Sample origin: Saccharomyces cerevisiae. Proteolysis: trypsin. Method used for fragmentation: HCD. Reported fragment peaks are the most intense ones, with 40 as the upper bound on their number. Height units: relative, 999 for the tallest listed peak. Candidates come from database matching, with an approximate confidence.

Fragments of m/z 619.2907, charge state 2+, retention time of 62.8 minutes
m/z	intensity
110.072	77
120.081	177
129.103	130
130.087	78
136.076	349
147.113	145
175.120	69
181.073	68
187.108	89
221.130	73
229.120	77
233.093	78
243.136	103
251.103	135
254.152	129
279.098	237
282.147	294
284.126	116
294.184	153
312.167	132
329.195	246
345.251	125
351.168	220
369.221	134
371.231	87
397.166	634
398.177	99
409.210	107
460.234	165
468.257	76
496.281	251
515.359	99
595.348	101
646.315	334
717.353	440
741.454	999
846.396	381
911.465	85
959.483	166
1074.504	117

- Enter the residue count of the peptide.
  10 residues long.

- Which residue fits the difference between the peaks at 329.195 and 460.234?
  The two peaks differ by 131.039; this matches methionine (M), residue mass 131.040.

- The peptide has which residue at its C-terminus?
  Arginine, written R.

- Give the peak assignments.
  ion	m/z
imm Y	136.076
y1	175.120
a2	251.103
b2	279.098
y3-NH3	312.167
y3	329.195
y4	460.234
y5	646.315
y6	717.353
y7	846.396
y8	959.483
y9	1074.504

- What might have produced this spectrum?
  1) YDIEAWMPGR - 99%

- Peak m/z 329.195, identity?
  m/z 329.195 is labelled y3, which refers to the last 3 residues (PGR), charge 1+.

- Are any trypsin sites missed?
  Zero missed sites.

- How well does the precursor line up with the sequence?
  We calculate m/z 619.2871, so the error is +5.7 ppm.

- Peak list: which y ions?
  y1, y3, y4, y5, y6, y7, y8 and y9.